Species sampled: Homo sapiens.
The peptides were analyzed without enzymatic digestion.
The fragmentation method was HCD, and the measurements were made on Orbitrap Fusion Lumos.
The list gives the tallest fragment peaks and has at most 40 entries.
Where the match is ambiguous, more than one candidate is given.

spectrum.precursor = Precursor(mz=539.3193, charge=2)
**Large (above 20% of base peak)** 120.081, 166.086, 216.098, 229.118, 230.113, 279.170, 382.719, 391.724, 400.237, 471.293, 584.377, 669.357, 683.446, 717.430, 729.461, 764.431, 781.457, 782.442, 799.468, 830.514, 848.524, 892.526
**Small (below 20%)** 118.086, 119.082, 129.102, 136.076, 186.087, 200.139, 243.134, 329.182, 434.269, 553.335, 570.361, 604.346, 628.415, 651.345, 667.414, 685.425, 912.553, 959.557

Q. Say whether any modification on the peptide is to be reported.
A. No modifications to list.

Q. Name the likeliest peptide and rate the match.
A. TQKLITNIF
Chance of being right: 99%
Alternatives: -

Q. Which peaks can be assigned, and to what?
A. y1 +F at 166.086; y2 +I at 279.170; y7 at 848.524; b2 +TQ at 230.113; b4 +KL at 471.293; b5 +I at 584.377; b6 +T at 685.425; b7 +N at 799.468; b7^2 at 400.237; b8 +I at 912.553; y7-H2O at 830.514; y8-NH3 at 959.557; b6-H2O at 667.414; b7-H2O at 781.457; b7-NH3 at 782.442; b7-NH3^2 at 391.724; TN internal at 216.098; ITN internal at 329.182; Imm-F at 120.081

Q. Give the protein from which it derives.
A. Protein mono-ADP-ribosyltransferase PARP3 (PARP3, Q9Y6F1), residues 189 to 197.

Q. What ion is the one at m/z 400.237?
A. Assignment for m/z 400.237: b7^2, i.e. the first 7 residues (TQKLITN), charge 2+.

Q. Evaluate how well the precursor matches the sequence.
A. The computed m/z is 539.3188; the error is therefore +1.0 ppm.

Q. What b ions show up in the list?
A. b2, b4, b5, b6, b7 and b8.